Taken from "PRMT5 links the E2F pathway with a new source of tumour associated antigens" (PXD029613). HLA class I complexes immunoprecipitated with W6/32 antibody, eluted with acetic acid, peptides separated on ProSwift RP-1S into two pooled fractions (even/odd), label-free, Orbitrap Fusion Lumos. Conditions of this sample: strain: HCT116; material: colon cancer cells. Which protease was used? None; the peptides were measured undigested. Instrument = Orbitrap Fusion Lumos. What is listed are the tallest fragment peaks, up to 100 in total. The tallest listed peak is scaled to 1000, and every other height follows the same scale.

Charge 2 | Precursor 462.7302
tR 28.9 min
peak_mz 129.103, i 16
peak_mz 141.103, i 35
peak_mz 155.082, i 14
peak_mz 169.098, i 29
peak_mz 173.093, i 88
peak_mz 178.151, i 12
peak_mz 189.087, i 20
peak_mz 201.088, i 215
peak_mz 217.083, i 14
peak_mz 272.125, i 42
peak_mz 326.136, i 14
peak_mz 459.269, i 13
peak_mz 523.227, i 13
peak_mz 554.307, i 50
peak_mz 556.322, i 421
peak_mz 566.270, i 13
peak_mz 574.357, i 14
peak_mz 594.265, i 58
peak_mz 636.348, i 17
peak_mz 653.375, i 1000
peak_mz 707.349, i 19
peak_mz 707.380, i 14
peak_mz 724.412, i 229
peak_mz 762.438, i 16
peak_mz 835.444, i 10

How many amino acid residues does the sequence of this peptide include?
Peptide length = 9 residues.

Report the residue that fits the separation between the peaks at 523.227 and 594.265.
Difference 71.038, in line with alanine (A) (residue mass 71.037).

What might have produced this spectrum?
AEHNAALQA, high

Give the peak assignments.
ion	m/z
b(2)+	201.09
a(2)+	173.09
b(6)+	594.27
b(7)+	707.35
b(5)+	523.23
a(6)+	566.27

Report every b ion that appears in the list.
b2, b5, b6 and b7.

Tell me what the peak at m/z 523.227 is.
m/z 523.227, ion b(5)+, the first 5 residues (AEHNA), charge 1+.

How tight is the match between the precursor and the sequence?
Referenced to the computed m/z of 462.7303, the error is -0.3 ppm.

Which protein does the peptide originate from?
Xyloside xylosyltransferase 1 (XXYLT1, Q8NBI6), residues 108 to 116.